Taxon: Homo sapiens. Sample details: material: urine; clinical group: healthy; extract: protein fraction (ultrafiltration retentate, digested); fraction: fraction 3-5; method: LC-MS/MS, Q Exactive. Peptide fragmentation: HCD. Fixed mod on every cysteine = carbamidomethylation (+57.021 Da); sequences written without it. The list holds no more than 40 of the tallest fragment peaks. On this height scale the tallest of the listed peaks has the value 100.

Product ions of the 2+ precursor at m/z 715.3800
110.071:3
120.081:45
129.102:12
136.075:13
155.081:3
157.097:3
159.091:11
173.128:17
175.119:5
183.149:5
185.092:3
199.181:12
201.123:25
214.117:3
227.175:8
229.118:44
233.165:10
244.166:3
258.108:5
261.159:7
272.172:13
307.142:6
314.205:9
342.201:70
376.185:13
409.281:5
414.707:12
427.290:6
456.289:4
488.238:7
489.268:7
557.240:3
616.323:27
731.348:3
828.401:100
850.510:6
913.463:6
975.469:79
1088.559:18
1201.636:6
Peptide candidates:
  IDLIFPDCLAPR: almost certain, 99%
Modified residues: only the fixed ones; Formula: C65H104N16O18S; Precursor mass error: +1.3 ppm; Explained intensity: 81%; Bonds covered: 9 of 11; From protein: Transcobalamin-2 (TCN2, P20062); Protein positions: 302-313; Taxon: Homo sapiens; Observed mass: 1428.745 Da
Peak labels:
110.071:3 "unassigned"
120.081:45 "imm. F"
129.102:12 "unassigned"
136.075:13 "unassigned"
155.081:3 "unassigned"
157.097:3 "unassigned"
159.091:11 "unassigned"
173.128:17 "unassigned"
175.119:5 "y1"
183.149:5 "unassigned"
185.092:3 "unassigned"
199.181:12 "int LI-CO"
201.123:25 "a2"
214.117:3 "unassigned"
227.175:8 "int LI"
229.118:44 "b2"
233.165:10 "int IF-CO"
244.166:3 "unassigned"
258.108:5 "unassigned"
261.159:7 "int IF"
272.172:13 "y2"
307.142:6 "unassigned"
314.205:9 "a3"
342.201:70 "b3"
376.185:13 "unassigned"
409.281:5 "unassigned"
414.707:12 "y7^2"
427.290:6 "unassigned"
456.289:4 "y4"
488.238:7 "y8^2"
489.268:7 "int DLIF"
557.240:3 "int PDCLA"
616.323:27 "y5"
731.348:3 "y6"
828.401:100 "y7"
850.510:6 "unassigned"
913.463:6 "unassigned"
975.469:79 "y8"
1088.559:18 "y9"
1201.636:6 "y10"